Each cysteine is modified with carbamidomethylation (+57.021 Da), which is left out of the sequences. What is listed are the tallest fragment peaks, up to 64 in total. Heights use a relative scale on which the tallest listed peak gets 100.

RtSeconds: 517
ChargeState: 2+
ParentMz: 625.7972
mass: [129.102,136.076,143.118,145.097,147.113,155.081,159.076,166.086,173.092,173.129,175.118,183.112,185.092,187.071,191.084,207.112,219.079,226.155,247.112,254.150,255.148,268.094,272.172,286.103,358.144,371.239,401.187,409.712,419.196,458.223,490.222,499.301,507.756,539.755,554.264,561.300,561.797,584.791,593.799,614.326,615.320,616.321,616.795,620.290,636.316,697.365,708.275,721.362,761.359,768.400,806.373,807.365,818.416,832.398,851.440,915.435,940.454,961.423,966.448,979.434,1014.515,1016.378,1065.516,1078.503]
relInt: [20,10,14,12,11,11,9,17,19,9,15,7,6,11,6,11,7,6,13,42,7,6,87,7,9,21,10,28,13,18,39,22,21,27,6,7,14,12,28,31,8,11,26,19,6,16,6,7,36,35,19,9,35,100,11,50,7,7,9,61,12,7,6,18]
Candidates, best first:
#1 ATVM[Oxidation]AM[Oxidation]DQVPR (confidence 0.99)
Mods: oxidation on M4 and oxidation on M6
Calculated mass: 1249.5795 Da
Mass error: +0.3 ppm
Share of listed intensity explained: 61%
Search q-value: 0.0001
Neutral mass: 1249.580 Da
Stretches of unproven order: A1-T2
Fragment assignments: a2 = 145.097 | b2-H2O = 155.081 | b2 = 173.092 | y1 = 175.118 | internal M[Oxidation]A-CO = 191.084 | internal M[Oxidation]A = 219.079 | internal VM[Oxidation] = 247.112 | b3-H2O = 254.150 | y2-NH3 = 255.148 | y2 = 272.172 | y3 = 371.239 | b4-H2O = 401.187 | b4 = 419.196 | y8-CH4SO++ = 458.223 | y8++ = 490.222 | y4 = 499.301 | y9-CH4SO++ = 507.756 | y9++ = 539.755 | precursor-CH4SO++ = 593.799 | y5 = 614.326 | precursor-H2O++ = 616.795 | y6-CH4SO = 697.365 | y6 = 761.359 | y7-CH4SO = 768.400 | y7 = 832.398 | y8-CH4SO = 915.435 | y9 = 1078.503

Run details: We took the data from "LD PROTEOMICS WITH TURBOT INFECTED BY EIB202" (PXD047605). Sample: Scophthalmus maximus. The digesting enzyme was trypsin. Instrument: Q Exactive HF, HCD.